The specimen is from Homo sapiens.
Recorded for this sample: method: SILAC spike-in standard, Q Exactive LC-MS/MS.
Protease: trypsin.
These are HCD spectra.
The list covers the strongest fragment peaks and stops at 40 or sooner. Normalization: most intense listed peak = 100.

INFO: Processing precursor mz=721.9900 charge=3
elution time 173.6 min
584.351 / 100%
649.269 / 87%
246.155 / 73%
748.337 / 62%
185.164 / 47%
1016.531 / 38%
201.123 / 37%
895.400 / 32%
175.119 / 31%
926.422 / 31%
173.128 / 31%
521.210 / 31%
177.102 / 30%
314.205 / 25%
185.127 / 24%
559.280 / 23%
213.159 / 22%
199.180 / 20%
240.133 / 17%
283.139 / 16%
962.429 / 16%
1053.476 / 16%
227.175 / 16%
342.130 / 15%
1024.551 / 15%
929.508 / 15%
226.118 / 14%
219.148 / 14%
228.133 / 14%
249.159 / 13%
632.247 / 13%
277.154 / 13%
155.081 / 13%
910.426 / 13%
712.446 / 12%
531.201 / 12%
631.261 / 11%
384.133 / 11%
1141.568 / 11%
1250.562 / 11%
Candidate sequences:
- GPQLFHMDPSGTFVQC[+57.0215]DAR via the M+1 peak	high, 90%
PTMs: carbamidomethylation on C16; Monoisotopic mass: 2161.9673 Da; Share of listed intensity explained: 46%; Protein match: Proteasome subunit alpha type-5 (PSMA5, P28066); Position in protein: 150-168; Order not fixed by the main ion series: G1-P2, L4-D8, P9-S10, G11-T12, C16-D17
Peaks accounted for:
b2 155.081
y1 175.119
int(PQ) 226.118
int(VQ) 228.133
y2 246.155
b3 283.139
int(HMD) 384.133
y4 521.210
int(FHMD) 531.201
y5-H2O 631.261
y5-NH3 632.247
y5 649.269
y6 748.337
y7 895.400
b8 926.422
y9 1053.476
b12-H2O 1250.562